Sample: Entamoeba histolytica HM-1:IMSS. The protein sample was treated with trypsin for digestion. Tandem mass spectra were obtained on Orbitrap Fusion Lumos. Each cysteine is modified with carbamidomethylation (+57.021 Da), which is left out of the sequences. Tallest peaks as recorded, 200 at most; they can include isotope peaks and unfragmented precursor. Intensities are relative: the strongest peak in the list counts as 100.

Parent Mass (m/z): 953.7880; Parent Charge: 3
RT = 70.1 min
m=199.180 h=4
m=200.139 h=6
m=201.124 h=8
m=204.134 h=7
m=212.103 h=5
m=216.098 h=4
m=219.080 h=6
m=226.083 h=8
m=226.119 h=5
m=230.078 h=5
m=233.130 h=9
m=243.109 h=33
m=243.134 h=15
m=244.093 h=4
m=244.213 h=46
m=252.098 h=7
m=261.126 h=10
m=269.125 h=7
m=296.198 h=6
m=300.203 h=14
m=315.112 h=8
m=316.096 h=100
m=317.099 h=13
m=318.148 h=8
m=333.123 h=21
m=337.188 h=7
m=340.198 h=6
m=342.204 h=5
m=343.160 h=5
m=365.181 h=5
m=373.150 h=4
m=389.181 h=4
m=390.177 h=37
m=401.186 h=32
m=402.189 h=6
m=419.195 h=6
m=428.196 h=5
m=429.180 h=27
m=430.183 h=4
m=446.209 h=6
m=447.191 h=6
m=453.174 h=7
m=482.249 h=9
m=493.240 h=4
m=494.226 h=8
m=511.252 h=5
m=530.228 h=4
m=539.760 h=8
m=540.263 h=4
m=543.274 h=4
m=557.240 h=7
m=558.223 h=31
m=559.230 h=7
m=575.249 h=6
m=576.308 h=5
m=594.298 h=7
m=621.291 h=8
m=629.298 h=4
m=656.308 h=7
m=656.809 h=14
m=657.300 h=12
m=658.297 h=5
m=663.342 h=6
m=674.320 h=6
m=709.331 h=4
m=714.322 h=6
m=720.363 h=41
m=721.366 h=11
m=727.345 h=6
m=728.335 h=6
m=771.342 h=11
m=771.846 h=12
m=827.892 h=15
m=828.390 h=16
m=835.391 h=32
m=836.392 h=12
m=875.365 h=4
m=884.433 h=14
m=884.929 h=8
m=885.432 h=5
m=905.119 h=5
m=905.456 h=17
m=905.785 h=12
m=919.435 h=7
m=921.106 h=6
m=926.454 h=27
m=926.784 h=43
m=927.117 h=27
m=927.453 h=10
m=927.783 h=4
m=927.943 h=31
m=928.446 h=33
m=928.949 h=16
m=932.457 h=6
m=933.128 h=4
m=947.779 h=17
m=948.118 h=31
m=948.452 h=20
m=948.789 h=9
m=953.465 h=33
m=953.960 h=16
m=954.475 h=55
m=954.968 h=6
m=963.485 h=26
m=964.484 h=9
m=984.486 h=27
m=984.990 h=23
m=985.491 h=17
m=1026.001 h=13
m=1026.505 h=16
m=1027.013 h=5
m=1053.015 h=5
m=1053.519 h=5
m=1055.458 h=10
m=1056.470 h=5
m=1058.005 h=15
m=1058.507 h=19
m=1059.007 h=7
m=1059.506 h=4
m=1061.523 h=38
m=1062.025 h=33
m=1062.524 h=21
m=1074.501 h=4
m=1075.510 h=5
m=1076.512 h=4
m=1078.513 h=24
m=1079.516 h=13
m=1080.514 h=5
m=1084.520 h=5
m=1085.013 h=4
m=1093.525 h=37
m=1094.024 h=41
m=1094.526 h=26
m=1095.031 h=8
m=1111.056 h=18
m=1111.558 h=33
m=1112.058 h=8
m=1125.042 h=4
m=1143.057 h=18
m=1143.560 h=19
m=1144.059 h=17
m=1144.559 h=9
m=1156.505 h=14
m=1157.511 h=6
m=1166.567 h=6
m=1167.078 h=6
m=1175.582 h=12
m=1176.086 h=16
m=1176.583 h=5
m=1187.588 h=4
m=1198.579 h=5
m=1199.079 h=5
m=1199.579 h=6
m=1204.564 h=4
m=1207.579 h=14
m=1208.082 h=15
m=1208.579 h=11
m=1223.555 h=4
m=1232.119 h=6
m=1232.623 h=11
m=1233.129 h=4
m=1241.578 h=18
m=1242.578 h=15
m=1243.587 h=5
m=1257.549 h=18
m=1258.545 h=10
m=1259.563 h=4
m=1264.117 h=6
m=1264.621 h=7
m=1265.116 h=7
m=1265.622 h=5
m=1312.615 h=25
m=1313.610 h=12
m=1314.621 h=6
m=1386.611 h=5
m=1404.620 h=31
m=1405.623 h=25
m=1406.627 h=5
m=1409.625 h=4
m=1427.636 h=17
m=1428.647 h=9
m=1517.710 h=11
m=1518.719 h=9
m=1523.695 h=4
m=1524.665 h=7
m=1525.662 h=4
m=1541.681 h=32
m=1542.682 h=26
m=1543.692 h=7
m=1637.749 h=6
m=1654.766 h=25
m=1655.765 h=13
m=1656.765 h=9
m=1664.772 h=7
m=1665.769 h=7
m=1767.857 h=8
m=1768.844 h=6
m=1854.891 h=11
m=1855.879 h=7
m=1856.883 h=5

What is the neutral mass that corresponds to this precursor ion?
It is 2858.342 Da, since (m/z − 1.00728) × 3 gives that value.

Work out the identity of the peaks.
- y5, 576.308
- y6 +S, 663.342
- y7 +G, 720.363
- y8 +D, 835.391
- y9 +K, 963.485
- y9^2+, 482.249
- y10 +D, 1078.513
- y10^2+, 539.760
- y11 +Y, 1241.578
- y11^2+, 621.291
- y12 +A, 1312.615
- y12^2+, 656.809
- y13 +D, 1427.636
- y13^2+, 714.322
- y14 +N, 1541.681
- y14^2+, 771.342
- y15 +L, 1654.766
- y15^2+, 827.892
- y16 +L, 1767.857
- y16^2+, 884.433
- y17 +S, 1854.891
- y17^2+, 927.943
- y18^2+ +L, 984.486
- y19^2+ +M(ox), 1058.005
- y20^2+ +A, 1093.525
- y21^2+ +V, 1143.057
- y22^2+ +E, 1207.579
- y23^2+ +L, 1264.117
- b3 +QGM(ox), 333.123
- b4 +L, 446.209
- b5 +E, 575.249
- b6 +V, 674.320
- y11-H2O, 1223.555
- y13-H2O, 1409.625
- y14-NH3, 1524.665
- y15-NH3, 1637.749
- y17-NH3^2+, 919.435
- y19-CH4SO^2+, 1026.001
- y20-CH4SO^2+, 1061.523
- y20-H2O^2+, 1084.520
- y21-CH4SO^2+, 1111.056
- y22-CH4SO^2+, 1175.582
- y22-H2O^2+, 1198.579
- y23-CH4SO^2+, 1232.119
- b3-CH4SO, 269.125
- b3-H2O, 315.112
- b3-NH3, 316.096
- b4-H2O, 428.196
- b4-NH3, 429.180
- b5-CH4SO, 511.252
- b5-H2O, 557.240
- b5-NH3, 558.223
- b6-H2O, 656.308
- b7-H2O, 727.345
- b7-NH3, 728.335
- b8-CH4SO, 828.390
- b8-NH3, 875.365
- b10-H2O, 1074.501
- b11-H2O, 1187.588
- precursor-CH4SO^3+, 932.457
- precursor-H2O^3+, 947.779
- internal-LS, 201.124
- internal-NT, 216.098
- internal-AM(ox), 219.080
- internal-ND, 230.078
- internal-M(ox)L-CO, 233.130
- internal-LE, 243.134
- internal-M(ox)L, 261.126
- internal-GM(ox)L, 318.148
- internal-LEV, 342.204
- internal-LND, 343.160
- internal-AM(ox)LS, 419.195
- internal-GM(ox)LE, 447.191
- b3-NH3 13C, 317.099
- b4-NH3 13C, 430.183
- y10^2+ 13C, 540.263
- b5-NH3 13C, 559.230
- y7 13C, 721.366
- y14^2+ 13C, 771.846
- y8 13C, 836.392
- y16^2+ 13C, 884.929
- y16^2+ 13C2, 885.432
- y17^2+ 13C, 928.446
- y17^2+ 13C2, 928.949
- precursor-H2O^3+ 13C, 948.118
- precursor-H2O^3+ 13C2, 948.452
- precursor-H2O^3+ 13C3, 948.789
- y9 13C, 964.484
- y18^2+ 13C, 984.990
- y18^2+ 13C2, 985.491
- y19-CH4SO^2+ 13C, 1026.505
- y19-CH4SO^2+ 13C2, 1027.013
- y19^2+ 13C, 1058.507
- y19^2+ 13C2, 1059.007
- y19^2+ 13C3, 1059.506
- y20-CH4SO^2+ 13C, 1062.025
- y20-CH4SO^2+ 13C2, 1062.524
- b10-H2O 13C, 1075.510
- b10-H2O 13C2, 1076.512
- y10 13C, 1079.516
- y10 13C2, 1080.514
- y20-H2O^2+ 13C, 1085.013
- y20^2+ 13C, 1094.024
- y20^2+ 13C2, 1094.526
- y20^2+ 13C3, 1095.031
- y21-CH4SO^2+ 13C, 1111.558
- y21-CH4SO^2+ 13C2, 1112.058
- y21^2+ 13C, 1143.560
- y21^2+ 13C2, 1144.059
- y21^2+ 13C3, 1144.559
- y22-CH4SO^2+ 13C, 1176.086
- y22-CH4SO^2+ 13C2, 1176.583
- y22-H2O^2+ 13C, 1199.079
- y22-H2O^2+ 13C2, 1199.579
- y22^2+ 13C, 1208.082
- y22^2+ 13C2, 1208.579
- y23-CH4SO^2+ 13C, 1232.623
- y23-CH4SO^2+ 13C2, 1233.129
- y11 13C, 1242.578
- y11 13C2, 1243.587
- y23^2+ 13C, 1264.621
- y23^2+ 13C2, 1265.116
- y23^2+ 13C3, 1265.622
- y12 13C, 1313.610
- y12 13C2, 1314.621
- y13 13C, 1428.647
- y14-NH3 13C, 1525.662
- y14 13C, 1542.682
- y14 13C2, 1543.692
- y15 13C, 1655.765
- y15 13C2, 1656.765
- y17 13C, 1855.879
- y17 13C2, 1856.883

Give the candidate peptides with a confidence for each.
- QGM(ox)LEVAM(ox)LSLLNDAYDKDGSSNTVR, probability 99%

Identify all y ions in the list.
y5, y6, y7, y8, y9, y10, y11, y12, y13, y14, y15, y16, y17, y18, y19, y20, y21, y22 and y23.

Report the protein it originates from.
Protein kinase, putative (EHI_118080, C4LYZ2), residues 150 to 175.

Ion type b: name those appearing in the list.
b3, b4, b5 and b6.